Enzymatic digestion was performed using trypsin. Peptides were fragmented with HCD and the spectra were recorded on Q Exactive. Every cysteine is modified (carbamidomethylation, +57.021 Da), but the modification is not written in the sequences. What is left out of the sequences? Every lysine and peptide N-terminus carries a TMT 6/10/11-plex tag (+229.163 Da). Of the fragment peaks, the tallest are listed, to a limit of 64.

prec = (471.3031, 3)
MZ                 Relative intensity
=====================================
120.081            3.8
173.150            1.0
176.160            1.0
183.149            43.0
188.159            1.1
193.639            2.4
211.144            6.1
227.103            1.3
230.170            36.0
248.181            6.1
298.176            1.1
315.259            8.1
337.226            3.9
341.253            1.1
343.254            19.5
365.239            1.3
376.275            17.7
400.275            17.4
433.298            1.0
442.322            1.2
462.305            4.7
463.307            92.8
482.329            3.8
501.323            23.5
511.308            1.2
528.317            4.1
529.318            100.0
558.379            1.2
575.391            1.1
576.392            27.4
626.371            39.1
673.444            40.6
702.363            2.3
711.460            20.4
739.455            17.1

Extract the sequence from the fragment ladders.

Precursor m/z 471.3031 at 3+ works out to 1410.887 Da neutral mass.

From the C-terminus, the y series, with water plus one proton (19.018) as its origin:
y1 376.275: +357.257 = K(+229.16)
y2 463.307: +87.032 = S
y3 576.392: +113.085 = L/I
y4 673.444: +97.052 = P
Remaining mass between the last y ion and MH+: 738.45 = residues not identified by this step

Start at 1.007 (a proton) and follow the b series from the N-terminus:
b1 343.254: +342.247 = L/I with the terminal +229.16
b2 400.275: +57.021 = G
b3 529.318: +129.043 = E
b4 626.371: +97.053 = P
b5 739.455: +113.084 = L/I

matched_peptide = LGEPIPISK; calculated_mass = 1410.885 Da. These steps cannot tell L from I.

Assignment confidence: secure
Fragment assignments:
- 529.318: b_3
- 463.307: y_2
- 183.149: PI-28 internal
- 673.444: y_4
- 626.371: b_4
- 230.170: intact tag
- 576.392: y_3
- 501.323: a_3
- 711.460: a_5
- 343.254: b_1
- 376.275: y_1
- 400.275: b_2
- 739.455: b_5
- 315.259: a_1
- 211.144: PI internal
- 337.226: y_4^2+
- 227.103: EP internal
- 558.379: y_3-18
- 511.308: b_3-18
- 298.176: PIS internal